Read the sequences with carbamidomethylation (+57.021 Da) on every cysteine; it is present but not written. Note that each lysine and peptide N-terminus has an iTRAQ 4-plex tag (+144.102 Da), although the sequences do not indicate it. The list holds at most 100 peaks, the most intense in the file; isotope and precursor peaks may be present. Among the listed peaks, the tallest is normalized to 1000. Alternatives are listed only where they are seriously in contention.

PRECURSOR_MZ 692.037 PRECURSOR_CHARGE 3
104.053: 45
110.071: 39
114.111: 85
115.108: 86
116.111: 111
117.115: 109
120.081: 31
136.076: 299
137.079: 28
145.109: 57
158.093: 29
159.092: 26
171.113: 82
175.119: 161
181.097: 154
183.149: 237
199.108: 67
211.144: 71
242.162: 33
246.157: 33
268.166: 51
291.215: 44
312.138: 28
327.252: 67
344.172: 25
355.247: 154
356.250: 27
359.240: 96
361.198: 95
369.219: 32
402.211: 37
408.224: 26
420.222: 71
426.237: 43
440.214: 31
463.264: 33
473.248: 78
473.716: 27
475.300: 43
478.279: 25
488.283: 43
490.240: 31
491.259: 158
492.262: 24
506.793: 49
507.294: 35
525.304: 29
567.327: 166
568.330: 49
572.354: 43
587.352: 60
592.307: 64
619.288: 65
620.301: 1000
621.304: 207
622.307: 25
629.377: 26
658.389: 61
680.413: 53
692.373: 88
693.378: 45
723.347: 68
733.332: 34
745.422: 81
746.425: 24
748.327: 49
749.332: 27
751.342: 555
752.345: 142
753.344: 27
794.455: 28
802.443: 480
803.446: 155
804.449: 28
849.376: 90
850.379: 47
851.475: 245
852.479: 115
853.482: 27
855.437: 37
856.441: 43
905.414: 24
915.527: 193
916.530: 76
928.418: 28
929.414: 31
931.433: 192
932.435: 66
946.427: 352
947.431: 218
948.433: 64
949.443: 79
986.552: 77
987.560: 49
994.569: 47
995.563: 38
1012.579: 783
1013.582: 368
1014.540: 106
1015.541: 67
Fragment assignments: 175.119 -> y1, 359.240 -> y3, 488.283 -> y4, 587.352 -> y5, 658.389 -> y6, 745.422 -> y7, 802.443 -> y8, 915.527 -> y9, 1012.579 -> y10, 506.793 -> y10 2+, 246.157 -> b1, 420.222 -> b3, 491.259 -> b4, 620.301 -> b5, 751.342 -> b6, 949.443 -> b8, 158.093 -> y1-NH3, 994.569 -> y10-H2O, 402.211 -> b3-H2O, 473.248 -> b4-H2O, 733.332 -> b6-H2O, 931.433 -> b8-H2O, 463.264 -> a4, 592.307 -> a5, 723.347 -> a6, 171.113 -> int(LG), 181.097 -> int(PT-H2O), 183.149 -> int(IP-CO), 199.108 -> int(PT), 211.144 -> int(IP), 268.166 -> int(PLG), 426.237 -> int(PLGSA), 525.304 -> int(PLGSAV), 104.053 -> imm. M, 145.109 -> cleaved tag, 114.111 -> tag reporter, 115.108 -> tag reporter, 116.111 -> tag reporter, 117.115 -> tag reporter, 492.262 -> b4 isotope, 507.294 -> y10 2+ isotope, 621.304 -> b5 isotope, 622.307 -> b5 2nd isotope, 746.425 -> y7 isotope, 752.345 -> b6 isotope, 753.344 -> b6 2nd isotope, 803.446 -> y8 isotope, 804.449 -> y8 2nd isotope, 916.530 -> y9 isotope, 932.435 -> b8-H2O isotope, 1013.582 -> y10 isotope
Likeliest peptide: TSSAEMPTIPLGSAVEAIR
Confidence in the match: confident
Could also be: none in contention
Chemical formula: C86[13C]3H152N23[15N]O30S
Calculated mass: 2073.0898 Da
Explained intensity: 67%
Bonds covered: 15 of 18
Residues whose order the peaks leave open: P7-T8, A17-I18

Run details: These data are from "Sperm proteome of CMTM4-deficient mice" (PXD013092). Sample source (organism): Mus musculus. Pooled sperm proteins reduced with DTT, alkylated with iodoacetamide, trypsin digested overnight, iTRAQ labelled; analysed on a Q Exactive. Conditions of this sample: material: sperm; itraq mix: Cmtm4 knockout and wild type. The protein sample was treated with trypsin for digestion. These spectra were measured on Q Exactive.